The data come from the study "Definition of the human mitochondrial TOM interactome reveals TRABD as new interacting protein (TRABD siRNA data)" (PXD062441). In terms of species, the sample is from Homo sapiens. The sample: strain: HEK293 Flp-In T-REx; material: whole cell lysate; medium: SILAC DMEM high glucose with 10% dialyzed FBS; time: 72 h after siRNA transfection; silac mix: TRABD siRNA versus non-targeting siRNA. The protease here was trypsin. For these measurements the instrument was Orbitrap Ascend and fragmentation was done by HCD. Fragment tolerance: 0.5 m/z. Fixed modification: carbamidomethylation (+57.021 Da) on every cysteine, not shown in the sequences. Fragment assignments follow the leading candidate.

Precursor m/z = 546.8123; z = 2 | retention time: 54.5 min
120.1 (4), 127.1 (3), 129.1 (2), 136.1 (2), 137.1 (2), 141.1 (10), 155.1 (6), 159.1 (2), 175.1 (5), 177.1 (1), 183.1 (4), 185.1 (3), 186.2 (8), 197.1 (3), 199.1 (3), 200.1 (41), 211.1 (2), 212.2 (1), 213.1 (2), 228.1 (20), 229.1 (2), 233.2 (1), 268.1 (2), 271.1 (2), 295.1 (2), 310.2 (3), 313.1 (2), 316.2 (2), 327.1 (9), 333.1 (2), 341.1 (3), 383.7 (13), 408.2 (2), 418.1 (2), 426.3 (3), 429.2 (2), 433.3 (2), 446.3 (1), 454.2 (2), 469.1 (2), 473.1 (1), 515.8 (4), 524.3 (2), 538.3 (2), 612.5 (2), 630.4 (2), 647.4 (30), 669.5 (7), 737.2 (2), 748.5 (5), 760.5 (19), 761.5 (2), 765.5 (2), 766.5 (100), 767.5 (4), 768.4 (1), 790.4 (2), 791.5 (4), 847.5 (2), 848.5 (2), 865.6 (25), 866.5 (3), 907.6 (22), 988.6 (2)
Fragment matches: y1 at 185.1, y3 at 426.3, y5 at 669.5, y6 at 766.5, y6^2 at 383.7, y7 at 865.6, y7^2 at 433.3, b2 at 228.1, b3 at 327.1, y6-18 at 748.5, b3-17 at 310.2, a2 at 200.1, Imm-W at 159.1, y6 13C at 767.5, y7 13C at 866.5
Leading candidate: NIVPGWLQR[Label:13C(6)15N(4)]
Chance of being right: 0.99
Other possibilities: none
Chemical formula: C44[13C]6H79N11[15N]4O12 | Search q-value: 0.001 | Source protein: Nuclear pore complex protein Nup153 (NUP153, P49790) | Location: 49-57 | Species: Homo sapiens | Measured neutral mass: 1091.610 Da | Residues whose order the peaks leave open: N1-I2, G5-W6, L7-Q8